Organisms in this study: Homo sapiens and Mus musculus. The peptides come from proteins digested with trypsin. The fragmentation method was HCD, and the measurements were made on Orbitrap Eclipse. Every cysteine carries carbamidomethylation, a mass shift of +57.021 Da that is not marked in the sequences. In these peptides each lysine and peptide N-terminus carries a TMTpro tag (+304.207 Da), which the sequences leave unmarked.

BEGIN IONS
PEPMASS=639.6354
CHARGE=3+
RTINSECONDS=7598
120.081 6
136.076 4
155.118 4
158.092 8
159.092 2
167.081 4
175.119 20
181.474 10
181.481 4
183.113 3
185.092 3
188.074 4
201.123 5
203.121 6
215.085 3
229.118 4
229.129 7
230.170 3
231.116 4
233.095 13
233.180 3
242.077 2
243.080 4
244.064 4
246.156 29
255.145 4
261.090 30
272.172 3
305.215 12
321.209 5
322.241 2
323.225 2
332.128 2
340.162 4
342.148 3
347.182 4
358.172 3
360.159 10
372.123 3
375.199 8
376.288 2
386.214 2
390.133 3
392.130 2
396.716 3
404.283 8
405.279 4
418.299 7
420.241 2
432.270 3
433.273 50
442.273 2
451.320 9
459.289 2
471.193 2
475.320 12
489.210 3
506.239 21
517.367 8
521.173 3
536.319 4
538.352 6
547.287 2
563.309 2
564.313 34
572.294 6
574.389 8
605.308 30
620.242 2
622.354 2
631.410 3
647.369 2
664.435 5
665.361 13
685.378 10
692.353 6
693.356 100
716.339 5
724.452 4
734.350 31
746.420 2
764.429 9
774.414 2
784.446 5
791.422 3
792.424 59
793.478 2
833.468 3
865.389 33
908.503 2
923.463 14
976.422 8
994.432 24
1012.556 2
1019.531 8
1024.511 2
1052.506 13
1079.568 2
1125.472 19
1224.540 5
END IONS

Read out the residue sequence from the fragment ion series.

The precursor is at m/z 639.6354, its charge is 3+, and its neutral mass is 1915.884 Da.

Beginning at water plus a proton (19.018), read the y ions from the C-terminus:
y1 175.119: +156.101 = R
y2 246.156: +71.037 = A
y3 375.199: +129.043 = E
y4 506.239: +131.040 = M
y5 605.308: +99.069 = V
y6 734.350: +129.042 = E
y7 865.389: +131.039 = M
y8 994.432: +129.043 = E
y9 1125.472: +131.040 = M
y10 1224.540: +99.068 = V
The gap from the last y ion to the whole peptide (MH+) is 692.35, which corresponds to an unread stretch

b-ion series, N-terminus onward, starting at 1.007 (a proton):
b1 433.273: +432.266 = Q with the terminal +304.21
b2 564.313: +131.040 = M
b3 693.356: +129.043 = E
b4 792.424: +99.068 = V
b5 923.463: +131.039 = M
b6 1052.506: +129.043 = E

Record: peptide QMEVMEMEVMEAR, matched; mass 1915.884 Da, calculated.

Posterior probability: 0.99
Interpreted peaks:
- 693.36: b3
- 792.42: b4
- 433.27: b1
- 564.31: b2
- 865.39: y7
- 734.35: y6
- 605.31: y5
- 261.09: internal ME
- 246.16: y2
- 994.43: y8
- 506.24: y4
- 175.12: y1
- 1125.47: y9
- 923.46: b5
- 665.36: a3
- 1052.51: b6
- 233.10: internal ME-28
- 305.22: intact tag
- 360.16: internal MEV
- 764.43: a4
- 976.42: y8-18
- 375.20: y3
- 158.09: y1-17
- 229.13: y2-17
- 203.12: internal VM-28
- 201.12: internal EV-28
- 1224.54: y10
- 716.34: y6-18
- 229.12: internal EV
- 243.08: internal ME-18
- 405.28: a1
- 231.12: internal VM
- 536.32: a2
- 489.21: y4-17
- 390.13: internal EME
- 358.17: y3-17
- 342.15: internal MEV-18
- 372.12: internal EME-18
- 521.17: internal MEME
- 332.13: internal MEA
- 774.41: b4-18
- 1024.51: a6
- 547.29: b2-17
- 392.13: internal MEM